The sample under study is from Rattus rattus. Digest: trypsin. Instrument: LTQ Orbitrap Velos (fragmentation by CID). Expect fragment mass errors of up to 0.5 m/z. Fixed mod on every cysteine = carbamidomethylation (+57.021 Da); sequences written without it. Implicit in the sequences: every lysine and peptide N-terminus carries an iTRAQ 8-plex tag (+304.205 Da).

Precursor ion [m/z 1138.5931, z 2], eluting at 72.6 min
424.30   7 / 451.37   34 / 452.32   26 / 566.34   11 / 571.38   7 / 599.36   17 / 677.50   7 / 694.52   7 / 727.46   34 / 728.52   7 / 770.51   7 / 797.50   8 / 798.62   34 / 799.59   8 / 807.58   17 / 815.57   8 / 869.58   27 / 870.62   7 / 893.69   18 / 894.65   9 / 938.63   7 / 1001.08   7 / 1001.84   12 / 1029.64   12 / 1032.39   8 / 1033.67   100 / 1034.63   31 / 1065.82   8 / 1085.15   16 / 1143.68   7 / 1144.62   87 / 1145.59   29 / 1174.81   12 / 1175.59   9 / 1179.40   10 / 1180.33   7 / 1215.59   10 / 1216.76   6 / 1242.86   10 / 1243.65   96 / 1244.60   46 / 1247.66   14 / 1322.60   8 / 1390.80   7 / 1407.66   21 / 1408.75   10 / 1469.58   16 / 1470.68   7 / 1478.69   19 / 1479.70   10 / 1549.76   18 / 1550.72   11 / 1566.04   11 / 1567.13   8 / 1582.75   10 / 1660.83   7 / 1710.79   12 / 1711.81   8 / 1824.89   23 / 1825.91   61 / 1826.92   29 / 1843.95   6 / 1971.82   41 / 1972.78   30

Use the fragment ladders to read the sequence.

The neutral mass of the precursor (m/z 1138.5931, 2+) is 2275.172 Da.

y ions read from the C-terminal end; the starting point is water plus a proton (19.018):
y1 451.37: +432.35 = K(+304.21)
y2 566.34: +114.97 = D
y3 694.52: +128.18 = Q
y4 807.58: +113.06 = L/I
y6 1033.67: +226.09 = tentatively E + P, or L/I + L/I, order unknown
y8 1247.66: +213.99 = tentatively D + V, or L/I + T, order unknown
y9 1407.66: +160.00 = C(+57.02)
y10 1478.69: +71.03 = A
y11 1549.76: +71.07 = A
y13 1824.89: +275.13 = tentatively C(+57.02) + D, or F + Q, or M(+15.99) + Q, order unknown
MH+ exceeds the last y ion by 451.29, corresponding to F with the terminal +304.21

b series, N-terminal end first, starting from the mass of a proton (1.007):
b2 599.36: +598.35 = tentatively F + F, or F + M(+15.99), or M + Y, or M(+15.99) + M(+15.99), after taking off the terminal +304.21, order unknown
b3 727.46: +128.10 = Q
b4 798.62: +71.16 = A
b5 869.58: +70.96 = A
b6 1029.64: +160.06 = C(+57.02)
b7 1144.62: +114.98 = D
b8 1243.65: +99.03 = V
b10 1469.58: +225.93 = tentatively E + P, or L/I + L/I, order unknown
b11 1582.75: +113.17 = L/I
b12 1710.79: +128.04 = Q
b13 1825.91: +115.12 = D
MH+ minus water minus the last b ion: 432.26 = K(+304.21)

Joining the ladders at b 599.36 and y 1824.89: 147.06 = F

Together the steps give FFQAACDV[225.93 Da]LQDK, with each open stretch written as its mass. L stands for leucine or isoleucine, which have the same mass.

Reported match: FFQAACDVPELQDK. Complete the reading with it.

225.93: PE, 226.095 by calculation
Whole peptide: calculated 2275.177 Da, measured 2275.172.

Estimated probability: 0.99
Assigned peaks: y6 = 1033.67; b8 = 1243.65; b7 = 1144.62; b13 = 1825.91; b8 isotope = 1244.60; y1 = 451.37; b4 = 798.62; b3 = 727.46; y6 isotope = 1034.63; b13 isotope = 1826.92; b7 isotope = 1145.59; b5 = 869.58; y13 = 1824.89; y9 = 1407.66; y10 = 1478.69; y11 = 1549.76; y4 = 807.58; b2 = 599.36; b10 = 1469.58; y8 = 1247.66; b6 = 1029.64; b12 = 1710.79; y2 = 566.34; y11 isotope = 1550.72; y10 isotope = 1479.70; y9 isotope = 1408.75; a8 = 1215.59; b11 = 1582.75; b12 isotope = 1711.81; b4 isotope = 799.59; b9-H2O = 1322.60; y12-NH3 = 1660.83; b5 isotope = 870.62; a2 = 571.38; a1 = 424.30; a4 = 770.51; b10 isotope = 1470.68; b3 isotope = 728.52; y3 = 694.52; y3-NH3 = 677.50; y9-NH3 = 1390.80